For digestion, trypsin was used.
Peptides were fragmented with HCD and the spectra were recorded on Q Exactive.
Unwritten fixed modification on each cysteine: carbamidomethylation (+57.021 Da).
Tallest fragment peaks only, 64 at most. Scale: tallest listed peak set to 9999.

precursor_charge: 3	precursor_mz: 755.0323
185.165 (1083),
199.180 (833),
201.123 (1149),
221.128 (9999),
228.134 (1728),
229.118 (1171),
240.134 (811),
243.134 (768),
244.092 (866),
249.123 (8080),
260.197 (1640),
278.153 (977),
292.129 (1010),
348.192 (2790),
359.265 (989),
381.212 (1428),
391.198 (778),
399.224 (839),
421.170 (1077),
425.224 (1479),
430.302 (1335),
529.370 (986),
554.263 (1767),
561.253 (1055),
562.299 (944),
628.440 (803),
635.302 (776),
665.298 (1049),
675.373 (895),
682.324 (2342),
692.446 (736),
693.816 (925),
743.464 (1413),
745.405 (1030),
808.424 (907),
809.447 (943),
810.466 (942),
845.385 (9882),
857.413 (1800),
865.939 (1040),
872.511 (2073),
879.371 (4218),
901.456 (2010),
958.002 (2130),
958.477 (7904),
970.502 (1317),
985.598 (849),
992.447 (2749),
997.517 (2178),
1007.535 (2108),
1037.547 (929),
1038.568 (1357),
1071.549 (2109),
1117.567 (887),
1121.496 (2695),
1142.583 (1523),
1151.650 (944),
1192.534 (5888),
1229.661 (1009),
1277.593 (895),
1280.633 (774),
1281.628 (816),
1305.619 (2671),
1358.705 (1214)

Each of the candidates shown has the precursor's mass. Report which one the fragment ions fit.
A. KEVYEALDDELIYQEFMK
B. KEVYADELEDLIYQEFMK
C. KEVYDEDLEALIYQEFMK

Choice C (KEVYDEDLEALIYQEFMK). Count the b and y ions that match: 9 for A, 9 for B and 15 for C.

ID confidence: 99%
Ions assigned: int(EV-28) at 201.123 | int(EV) at 229.118 | b2-18 at 240.134 | int(LE) at 243.134 | y2 at 278.153 | int(YQ) at 292.129 | int(YQE) at 421.170 | y3 at 425.224 | y4 at 554.263 | b9(2+) at 561.253 | b5 at 635.302 | y5-17 at 665.298 | y5 at 682.324 | y6 at 845.385 | b7 at 879.371 | y7 at 958.477 | b8 at 992.447 | y8 at 1071.549 | b9 at 1121.496 | y9 at 1142.583 | b10 at 1192.534 | b11 at 1305.619
Looks chimeric with: TFVLADEKEDELEDVVAVLK, 3+, precursor 754.73. Ions: b2 at 249.123 | y2 at 260.197 | b3 at 348.192 | y3 at 359.265 | y4 at 430.302 | y5 at 529.370 | y6 at 628.440 | y7 at 743.464 | y8 at 872.511 | y11 at 1229.661 | b11 at 1277.593 | y12 at 1358.705